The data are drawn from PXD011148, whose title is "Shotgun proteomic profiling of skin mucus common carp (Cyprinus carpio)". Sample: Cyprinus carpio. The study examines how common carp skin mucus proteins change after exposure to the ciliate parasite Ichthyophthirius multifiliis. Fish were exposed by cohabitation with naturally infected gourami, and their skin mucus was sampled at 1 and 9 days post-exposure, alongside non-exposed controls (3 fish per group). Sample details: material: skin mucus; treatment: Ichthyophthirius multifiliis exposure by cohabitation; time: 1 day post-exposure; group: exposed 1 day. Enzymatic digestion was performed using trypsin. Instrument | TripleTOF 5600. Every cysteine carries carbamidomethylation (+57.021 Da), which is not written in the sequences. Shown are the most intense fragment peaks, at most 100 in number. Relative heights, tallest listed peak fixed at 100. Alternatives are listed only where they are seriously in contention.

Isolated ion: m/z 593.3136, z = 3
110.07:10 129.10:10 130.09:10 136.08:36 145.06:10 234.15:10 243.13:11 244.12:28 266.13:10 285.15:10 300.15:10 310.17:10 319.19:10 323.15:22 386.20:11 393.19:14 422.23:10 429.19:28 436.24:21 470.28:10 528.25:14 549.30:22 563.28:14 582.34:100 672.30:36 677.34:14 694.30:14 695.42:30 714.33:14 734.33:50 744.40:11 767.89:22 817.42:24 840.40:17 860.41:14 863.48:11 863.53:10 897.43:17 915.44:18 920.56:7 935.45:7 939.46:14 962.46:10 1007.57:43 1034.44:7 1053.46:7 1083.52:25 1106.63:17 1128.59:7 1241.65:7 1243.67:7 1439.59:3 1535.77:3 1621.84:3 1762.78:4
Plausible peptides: {"SGVYQHVSGPALGGHAIK": "highly likely"}
Modifications: none | Chemical formula: C79H124N24O23 | Monoisotopic mass: 1776.9271 Da | Precursor mass error: -4.6 ppm | Share of listed intensity explained: 45% | Bonds covered: 6 of 17 | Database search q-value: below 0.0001 | Precursor neutral mass: 1776.919 Da
Annotated peaks: 582.34 is y6, 695.42 is y7, 1007.57 is y11, 1106.63 is y12, 1243.67 is y13, 672.30 is b6, 386.20 is b7²⁺, 915.44 is b9, 1083.52 is b11, 840.40 is b8-H2O, 897.43 is b9-H2O, 429.19 is internal-YQH, 528.25 is internal-VYQH, 110.07 is imm H, 136.08 is imm Y